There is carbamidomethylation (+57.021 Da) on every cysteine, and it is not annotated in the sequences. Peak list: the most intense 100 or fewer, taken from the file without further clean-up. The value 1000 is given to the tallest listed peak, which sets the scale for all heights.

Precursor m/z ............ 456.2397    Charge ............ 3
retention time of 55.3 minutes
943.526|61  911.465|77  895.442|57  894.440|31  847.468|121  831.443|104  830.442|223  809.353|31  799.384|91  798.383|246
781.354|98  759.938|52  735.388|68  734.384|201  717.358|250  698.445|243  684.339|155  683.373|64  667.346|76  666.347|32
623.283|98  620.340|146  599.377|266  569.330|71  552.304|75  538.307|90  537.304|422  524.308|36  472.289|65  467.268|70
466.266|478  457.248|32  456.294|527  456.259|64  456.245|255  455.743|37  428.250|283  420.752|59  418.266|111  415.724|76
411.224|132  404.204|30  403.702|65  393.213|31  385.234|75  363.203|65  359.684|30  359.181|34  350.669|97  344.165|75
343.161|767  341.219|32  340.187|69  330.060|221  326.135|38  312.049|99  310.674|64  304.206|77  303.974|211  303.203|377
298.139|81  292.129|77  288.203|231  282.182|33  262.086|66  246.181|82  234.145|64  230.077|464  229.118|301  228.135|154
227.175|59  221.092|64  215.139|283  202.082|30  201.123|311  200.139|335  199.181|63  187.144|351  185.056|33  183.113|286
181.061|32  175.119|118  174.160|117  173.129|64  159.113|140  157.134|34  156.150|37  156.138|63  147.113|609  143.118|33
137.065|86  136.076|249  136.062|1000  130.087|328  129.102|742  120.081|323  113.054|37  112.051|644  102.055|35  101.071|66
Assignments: y1-H2O 129.10 | y1-NH3 130.09 | immonium Y 136.08 | y1 147.11 | a2 201.12 | b2 229.12 | y2 246.18 | int. AYG 292.13 | y3 303.20 | y3 13C 304.21 | b3-NH3 326.14 | int. NLL 341.22 | b3 343.16 | b3 13C 344.17 | int. DNLL 456.25 | int. DNLL 13C 457.25 | y4 466.27 | y4 13C 467.27 | y5 537.30 | y5 13C 538.31 | b5-NH3 552.30 | b5 569.33 | y6-CH4SO 620.34 | b6-NH3 666.35 | b6 683.37 | y6 684.34 | y7-CH4SO 734.38 | y7-CH4SO 13C 735.39 | y7-NH3 781.35 | y7 798.38 | y7 13C 799.38 | y8-CH4SO 847.47 | y8-NH3 894.44 | y8 911.47
Proposed sequence: LDNLLNM[+15.9949]AYGVK
ID confidence: 99%
Monoisotopic mass: 1365.6962 Da; Explained intensity: 42%; Backbone bonds with an ion: 10 of 11; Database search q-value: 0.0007; Stretches of unproven order: L1-D2

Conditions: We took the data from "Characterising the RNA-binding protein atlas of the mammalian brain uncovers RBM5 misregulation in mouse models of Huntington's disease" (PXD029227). The sample under study is from Mus musculus. Recorded for this sample: material: brain hemisphere dissociated cells; genotype: wild type (R6/2 littermate); treatment: UV cross-linked (254 nm); extract: oligo(dT) pull-down of RNA-bound peptides; method: Q Exactive HF, C18 nanoLC, DDA. Protein digestion was performed with trypsin. The technique used to fragment the peptides was HCD.